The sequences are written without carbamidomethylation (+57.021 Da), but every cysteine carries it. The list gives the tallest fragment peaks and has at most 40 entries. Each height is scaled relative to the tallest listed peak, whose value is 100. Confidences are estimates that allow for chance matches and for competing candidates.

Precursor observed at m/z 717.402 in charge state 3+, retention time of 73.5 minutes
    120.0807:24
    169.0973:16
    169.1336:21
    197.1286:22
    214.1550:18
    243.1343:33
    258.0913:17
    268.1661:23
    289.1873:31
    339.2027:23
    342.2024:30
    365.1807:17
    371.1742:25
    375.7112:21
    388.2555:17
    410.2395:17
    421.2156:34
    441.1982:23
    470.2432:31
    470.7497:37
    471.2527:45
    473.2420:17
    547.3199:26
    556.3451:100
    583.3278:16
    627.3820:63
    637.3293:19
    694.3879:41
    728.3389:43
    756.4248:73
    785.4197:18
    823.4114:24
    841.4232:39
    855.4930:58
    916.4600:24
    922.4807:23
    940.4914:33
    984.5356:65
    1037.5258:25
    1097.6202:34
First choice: QLASAPCIVLLEVEAPAVAAK - high, 99%
Modified residues: only the fixed ones | Share of listed intensity explained: 71% | Backbone bonds with an ion: 12 of 20 | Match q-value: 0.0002 | Residues whose order the peaks leave open: Q1-A5, P6-C7, P16-A17, A19-K21
Ions assigned:
    120.0807:24 <?>
    169.0973:16 <internal-AP>
    169.1336:21 <?>
    197.1286:22 <?>
    214.1550:18 <a2>
    243.1343:33 <internal-LE>
    258.0913:17 <internal-PC>
    268.1661:23 <internal-PAV>
    289.1873:31 <y3>
    339.2027:23 <internal-APAV>
    342.2024:30 <internal-LEV>
    365.1807:17 <?>
    371.1742:25 <internal-PCI>
    375.7112:21 <?>
    388.2555:17 <y4>
    410.2395:17 <internal-PAVAA>
    421.2156:34 <?>
    441.1982:23 <?>
    470.2432:31 <internal-PCIV>
    470.7497:37 <?>
    471.2527:45 <b5>
    473.2420:17 <?>
    547.3199:26 <?>
    556.3451:100 <y6>
    583.3278:16 <internal-PCIVL>
    627.3820:63 <y7>
    637.3293:19 <?>
    694.3879:41 <?>
    728.3389:43 <b7>
    756.4248:73 <y8>
    785.4197:18 <?>
    823.4114:24 <b8-H2O>
    841.4232:39 <b8>
    855.4930:58 <y9>
    916.4600:24 <?>
    922.4807:23 <b9-H2O>
    940.4914:33 <b9>
    984.5356:65 <y10>
    1037.5258:25 <?>
    1097.6202:34 <y11>

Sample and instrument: Enzyme: trypsin. The fragmentation method was HCD, and the measurements were made on Orbitrap Exploris 480.